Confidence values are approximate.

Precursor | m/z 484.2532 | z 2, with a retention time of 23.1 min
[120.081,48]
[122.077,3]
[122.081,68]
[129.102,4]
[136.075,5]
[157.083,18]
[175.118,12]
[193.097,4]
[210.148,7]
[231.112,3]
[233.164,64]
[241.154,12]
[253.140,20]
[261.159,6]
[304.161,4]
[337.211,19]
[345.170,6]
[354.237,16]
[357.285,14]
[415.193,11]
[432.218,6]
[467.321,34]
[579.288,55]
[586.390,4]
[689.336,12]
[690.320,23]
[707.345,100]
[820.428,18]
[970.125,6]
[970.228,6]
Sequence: FIQFQER, probability 99%
Chemical formula: C45H66N12O12; Monoisotopic mass: 966.4923 Da; Bond coverage: 6 of 6; Measured neutral mass: 966.492 Da
Peak labels: 120.081: imm. F; 175.118: y1; 233.164: a2; 261.159: b2; 304.161: y2; 345.170: y5-H2O^2+; 415.193: y3-NH3; 432.218: y3; 579.288: y4; 689.336: y5-H2O; 690.320: y5-NH3; 707.345: y5; 820.428: y6

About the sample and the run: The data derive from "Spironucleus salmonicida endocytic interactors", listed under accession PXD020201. Derived from Spironucleus salmonicida. Sample details: extract: native anti-HA co-immunoprecipitation eluate. The proteins underwent trypsin digestion. Instrument | Orbitrap Fusion Lumos.